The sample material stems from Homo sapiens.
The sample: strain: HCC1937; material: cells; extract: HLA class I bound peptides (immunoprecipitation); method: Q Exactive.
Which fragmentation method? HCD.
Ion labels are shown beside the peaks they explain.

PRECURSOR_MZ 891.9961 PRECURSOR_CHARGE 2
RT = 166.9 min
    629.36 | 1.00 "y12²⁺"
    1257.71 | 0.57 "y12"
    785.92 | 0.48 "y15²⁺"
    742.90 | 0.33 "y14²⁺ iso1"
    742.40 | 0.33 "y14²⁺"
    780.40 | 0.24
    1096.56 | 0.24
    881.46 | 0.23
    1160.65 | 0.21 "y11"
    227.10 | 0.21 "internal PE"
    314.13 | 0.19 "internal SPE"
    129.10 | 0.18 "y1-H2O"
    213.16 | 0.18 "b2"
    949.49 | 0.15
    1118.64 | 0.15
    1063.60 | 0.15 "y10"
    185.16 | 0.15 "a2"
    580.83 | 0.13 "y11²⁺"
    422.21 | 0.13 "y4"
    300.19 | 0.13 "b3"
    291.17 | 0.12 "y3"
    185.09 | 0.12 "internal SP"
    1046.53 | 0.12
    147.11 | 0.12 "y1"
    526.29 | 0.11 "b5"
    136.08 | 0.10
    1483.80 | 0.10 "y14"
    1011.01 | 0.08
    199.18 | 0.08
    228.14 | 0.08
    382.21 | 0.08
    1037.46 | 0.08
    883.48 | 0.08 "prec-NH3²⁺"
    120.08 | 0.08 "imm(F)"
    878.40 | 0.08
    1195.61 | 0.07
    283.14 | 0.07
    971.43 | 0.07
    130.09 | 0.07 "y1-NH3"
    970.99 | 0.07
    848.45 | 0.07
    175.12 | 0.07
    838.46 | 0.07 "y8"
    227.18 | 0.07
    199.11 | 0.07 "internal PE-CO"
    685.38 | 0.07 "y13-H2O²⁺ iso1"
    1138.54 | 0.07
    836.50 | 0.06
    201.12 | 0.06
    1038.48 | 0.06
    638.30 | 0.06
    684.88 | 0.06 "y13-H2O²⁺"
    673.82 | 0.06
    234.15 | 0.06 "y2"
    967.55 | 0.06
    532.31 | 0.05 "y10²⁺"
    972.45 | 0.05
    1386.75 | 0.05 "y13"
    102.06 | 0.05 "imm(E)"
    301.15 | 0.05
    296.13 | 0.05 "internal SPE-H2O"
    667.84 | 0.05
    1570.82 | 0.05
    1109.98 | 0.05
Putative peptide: LVSPEPPPKGFLVMGSK, 99%
Modifications: none
Monoisotopic mass: 1781.9750 Da
Error: +1.5 ppm
Species: Homo sapiens
Measured neutral mass: 1781.978 Da
Order not shown by the fragments: L1-V2, P8-K9, G10-V13